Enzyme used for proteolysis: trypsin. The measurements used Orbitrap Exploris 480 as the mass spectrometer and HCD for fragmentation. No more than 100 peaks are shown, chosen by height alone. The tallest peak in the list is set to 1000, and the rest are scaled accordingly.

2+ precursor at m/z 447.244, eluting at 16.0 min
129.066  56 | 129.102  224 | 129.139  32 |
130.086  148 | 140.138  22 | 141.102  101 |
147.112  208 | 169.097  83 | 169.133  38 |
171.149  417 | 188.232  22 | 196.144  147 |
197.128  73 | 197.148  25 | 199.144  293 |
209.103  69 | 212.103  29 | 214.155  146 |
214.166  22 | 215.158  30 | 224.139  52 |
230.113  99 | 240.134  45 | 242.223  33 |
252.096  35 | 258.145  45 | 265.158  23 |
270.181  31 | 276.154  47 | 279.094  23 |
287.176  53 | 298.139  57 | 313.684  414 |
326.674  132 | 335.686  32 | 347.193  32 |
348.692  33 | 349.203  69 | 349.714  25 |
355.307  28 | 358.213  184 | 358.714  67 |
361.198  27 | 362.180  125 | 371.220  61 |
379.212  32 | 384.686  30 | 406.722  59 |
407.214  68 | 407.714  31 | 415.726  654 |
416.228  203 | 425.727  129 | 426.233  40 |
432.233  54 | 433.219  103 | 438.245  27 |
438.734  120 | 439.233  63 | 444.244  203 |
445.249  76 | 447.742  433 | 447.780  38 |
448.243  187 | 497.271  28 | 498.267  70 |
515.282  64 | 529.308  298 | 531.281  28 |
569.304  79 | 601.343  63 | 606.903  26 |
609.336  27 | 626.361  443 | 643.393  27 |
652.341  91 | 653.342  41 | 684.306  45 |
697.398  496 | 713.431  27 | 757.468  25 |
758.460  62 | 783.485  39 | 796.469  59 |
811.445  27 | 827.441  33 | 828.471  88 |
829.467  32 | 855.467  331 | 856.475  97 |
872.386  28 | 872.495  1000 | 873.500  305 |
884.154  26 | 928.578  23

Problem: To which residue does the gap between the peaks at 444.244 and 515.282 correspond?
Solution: The gap amounts to 71.038; the matching residue is alanine (A) at residue mass 71.037.

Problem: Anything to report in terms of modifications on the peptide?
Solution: None to report.

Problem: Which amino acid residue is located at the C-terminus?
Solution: Lysine, K.

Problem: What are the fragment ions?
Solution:
147.112	y1
276.154	y2
347.193	y3
444.244	y4
515.282	y5
258.145	y5^2
652.341	y6
326.674	y6^2
379.212	b3
129.102	y1-18
130.086	y1-17
426.233	y4-18
497.271	y5-18
224.139	b2-18
361.198	b3-18
362.180	b3-17
432.233	b4-18
433.219	b4-17
214.155	a2
438.245	precursor-18^2
438.734	precursor-17^2
215.158	a2 isotope
439.233	precursor-17^2 isotope
445.249	y4 isotope
653.342	y6 isotope

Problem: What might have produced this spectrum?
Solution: QIHAPAEK
Match confidence: near certain, 99%

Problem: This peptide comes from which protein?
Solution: Transcription initiation factor TFIID subunit 1 (Mp_5g22790, A0AAF6BL89), residues 1905 to 1912 (shared; other genes: 1).

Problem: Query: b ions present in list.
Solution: b3.